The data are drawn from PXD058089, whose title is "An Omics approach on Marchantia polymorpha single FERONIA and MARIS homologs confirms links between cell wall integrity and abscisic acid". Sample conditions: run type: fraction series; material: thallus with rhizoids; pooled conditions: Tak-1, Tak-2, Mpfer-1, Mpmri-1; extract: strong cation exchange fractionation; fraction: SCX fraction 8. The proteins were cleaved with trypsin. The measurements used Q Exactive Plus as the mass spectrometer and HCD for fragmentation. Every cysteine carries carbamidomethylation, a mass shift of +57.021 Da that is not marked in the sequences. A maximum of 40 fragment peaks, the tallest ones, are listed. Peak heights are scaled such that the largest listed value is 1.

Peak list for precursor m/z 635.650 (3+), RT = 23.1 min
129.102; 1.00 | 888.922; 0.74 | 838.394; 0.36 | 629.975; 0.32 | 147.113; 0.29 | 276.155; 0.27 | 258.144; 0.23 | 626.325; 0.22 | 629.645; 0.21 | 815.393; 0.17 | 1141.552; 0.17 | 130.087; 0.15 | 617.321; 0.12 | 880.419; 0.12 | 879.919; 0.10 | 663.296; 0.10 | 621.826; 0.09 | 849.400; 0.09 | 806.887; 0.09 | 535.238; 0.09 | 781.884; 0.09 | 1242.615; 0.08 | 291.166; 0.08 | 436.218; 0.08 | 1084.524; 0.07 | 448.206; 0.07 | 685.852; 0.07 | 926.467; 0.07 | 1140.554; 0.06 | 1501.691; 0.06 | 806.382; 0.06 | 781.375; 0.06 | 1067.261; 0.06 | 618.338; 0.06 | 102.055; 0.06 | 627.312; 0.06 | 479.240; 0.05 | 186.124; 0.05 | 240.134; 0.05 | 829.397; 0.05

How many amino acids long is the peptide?
Peptide length = 18 residues.

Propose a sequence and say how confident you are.
KTNGGVRDEVSVQSGDEK (99%)

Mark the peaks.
[(102.055, "imm(E)"), (129.102, "y1-H2O"), (130.087, "y1-NH3"), (147.113, "y1"), (258.144, "y2-H2O"), (276.155, "y2"), (448.206, "y4"), (479.240, "b9 2+"), (535.238, "y5"), (621.826, "b12 2+"), (629.645, "prec-H2O 3+"), (629.975, "prec-NH3 3+"), (663.296, "y6"), (685.852, "b13 2+"), (781.375, "y15 2+"), (806.382, "b16-H2O 2+"), (806.887, "b16-NH3 2+"), (815.393, "b16 2+"), (829.397, "y16-H2O 2+"), (838.394, "y16 2+"), (849.400, "y8"), (879.919, "b17 2+"), (880.419, "y17-NH3 2+"), (888.922, "y17 2+")]